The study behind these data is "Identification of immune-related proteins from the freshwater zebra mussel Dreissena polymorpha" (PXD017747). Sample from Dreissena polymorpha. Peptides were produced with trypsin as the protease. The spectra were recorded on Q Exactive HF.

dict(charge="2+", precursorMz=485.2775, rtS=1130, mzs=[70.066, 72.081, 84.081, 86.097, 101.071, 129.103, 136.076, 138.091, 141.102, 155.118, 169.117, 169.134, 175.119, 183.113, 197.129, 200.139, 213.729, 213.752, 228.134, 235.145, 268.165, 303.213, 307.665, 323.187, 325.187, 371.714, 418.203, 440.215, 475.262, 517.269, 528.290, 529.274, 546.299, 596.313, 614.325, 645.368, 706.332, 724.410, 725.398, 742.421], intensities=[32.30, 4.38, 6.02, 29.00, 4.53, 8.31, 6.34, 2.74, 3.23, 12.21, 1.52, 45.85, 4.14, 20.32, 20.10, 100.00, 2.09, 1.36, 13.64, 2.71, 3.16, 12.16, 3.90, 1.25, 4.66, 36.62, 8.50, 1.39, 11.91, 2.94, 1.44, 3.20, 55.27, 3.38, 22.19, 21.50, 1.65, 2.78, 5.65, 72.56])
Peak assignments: 303.213: y(2) +RK, 475.262: y(4) +GD, 546.299: y(5) +A, 645.368: y(6) +V, 323.187: y(6)²⁺, 742.421: y(7) +P, 371.714: y(7)²⁺, 228.134: b(2) +NL, 325.187: b(3) +P, 129.103: y(1)-H2O, 528.290: y(5)-H2O, 529.274: y(5)-NH3, 724.410: y(7)-H2O, 725.398: y(7)-NH3, 200.139: a(2), 169.134: int(PV-CO), 197.129: int(PV), 268.165: int(PVA), 440.215: int(PVAGD), 596.313: int(PVAGDR), 70.066: imm P, 72.081: imm V, 84.081: imm K-NH3, 86.097: imm L/I
Sequence: NLPVAGDRK
P(correct): 0.98
Modified residues: none
Formula: C41H72N14O13
Cleavages seen: 5 of 8
From protein: NTR domain-containing protein (DPMN_128611, A0A9D4JWL6)
Species: Dreissena polymorpha
Order not shown by the fragments: N1-L2, G6-D7, R8-K9